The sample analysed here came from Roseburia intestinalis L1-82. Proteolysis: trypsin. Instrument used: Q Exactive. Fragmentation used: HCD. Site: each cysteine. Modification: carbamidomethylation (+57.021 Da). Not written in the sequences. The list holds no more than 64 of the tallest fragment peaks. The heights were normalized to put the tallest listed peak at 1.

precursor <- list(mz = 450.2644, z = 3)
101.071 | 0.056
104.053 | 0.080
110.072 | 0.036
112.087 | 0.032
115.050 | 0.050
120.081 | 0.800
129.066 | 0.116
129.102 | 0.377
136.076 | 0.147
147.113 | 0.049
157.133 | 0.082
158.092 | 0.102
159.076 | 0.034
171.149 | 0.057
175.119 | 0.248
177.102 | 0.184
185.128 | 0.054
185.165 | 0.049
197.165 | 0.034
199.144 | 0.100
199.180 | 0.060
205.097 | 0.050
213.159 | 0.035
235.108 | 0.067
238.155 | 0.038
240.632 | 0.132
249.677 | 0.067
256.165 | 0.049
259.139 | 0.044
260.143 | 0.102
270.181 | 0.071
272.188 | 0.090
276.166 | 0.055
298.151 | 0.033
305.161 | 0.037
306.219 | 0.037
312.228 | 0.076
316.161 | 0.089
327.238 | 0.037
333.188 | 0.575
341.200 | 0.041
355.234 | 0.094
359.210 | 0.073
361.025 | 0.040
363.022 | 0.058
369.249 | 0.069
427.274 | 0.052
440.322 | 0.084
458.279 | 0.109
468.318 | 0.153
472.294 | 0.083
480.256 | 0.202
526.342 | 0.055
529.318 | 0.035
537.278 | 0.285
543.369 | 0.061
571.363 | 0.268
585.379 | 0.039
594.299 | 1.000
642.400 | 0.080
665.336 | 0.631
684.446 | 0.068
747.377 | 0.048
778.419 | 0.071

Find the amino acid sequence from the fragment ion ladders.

The precursor, m/z 450.2644 with charge state 3+, has neutral mass 1347.771 Da.

For the y series, read from the C-terminus and start from water plus a proton (19.018):
y1 175.119: +156.101 = R
y2 276.166: +101.047 = T
y3 333.188: +57.022 = G
y4 480.256: +147.068 = F
y5 537.278: +57.022 = G
y6 594.299: +57.021 = G
y7 665.336: +71.037 = A
y8 778.419: +113.083 = L/I
Step from the final y ion to the whole peptide (MH+): 570.36 = an unassigned stretch

The b series is read from the N-terminus and starts from a proton (1.007):
b2 260.143: +259.136 = perhaps K + M (order unknown)
b3 359.210: +99.067 = V
b4 458.279: +99.069 = V
b5 571.363: +113.084 = L/I
b6 684.446: +113.083 = L/I

The steps fix [gap 259.136]VVLLAGGFGTR, where a mass stands for residues that they leave open. Read L as L or I.

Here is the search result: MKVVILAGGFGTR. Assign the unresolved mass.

- MK: calculated 259.135, observed 259.136
Calculated mass 1347.770 Da; observed 1347.771 Da.

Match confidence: firm
Assigned peaks:
* 101.07 = internal AG-CO
* 104.05 = Imm-M
* 112.09 = Imm-R-NH3
* 115.05 = internal GG
* 120.08 = Imm-F
* 129.07 = internal AG
* 157.13 = internal LA-CO
* 158.09 = y1-NH3
* 159.08 = internal GT
* 171.15 = internal VV-CO
* 175.12 = y1
* 177.10 = internal GF-CO
* 185.13 = internal LA
* 185.17 = internal VI-CO
* 199.14 = internal VV
* 205.10 = internal GF
* 213.16 = internal VI
* 240.63 = y4++
* 259.14 = y2-NH3
* 260.14 = b2
* 276.17 = y2
* 312.23 = internal VVI
* 316.16 = y3-NH3
* 327.24 = internal KVV
* 333.19 = y3
* 341.20 = b3-H2O
* 355.23 = internal ILAG
* 359.21 = b3
* 440.32 = internal KVVI
* 458.28 = b4
* 480.26 = y4
* 537.28 = y5
* 543.37 = a5
* 571.36 = b5
* 594.30 = y6
* 665.34 = y7
* 684.45 = b6
* 778.42 = y8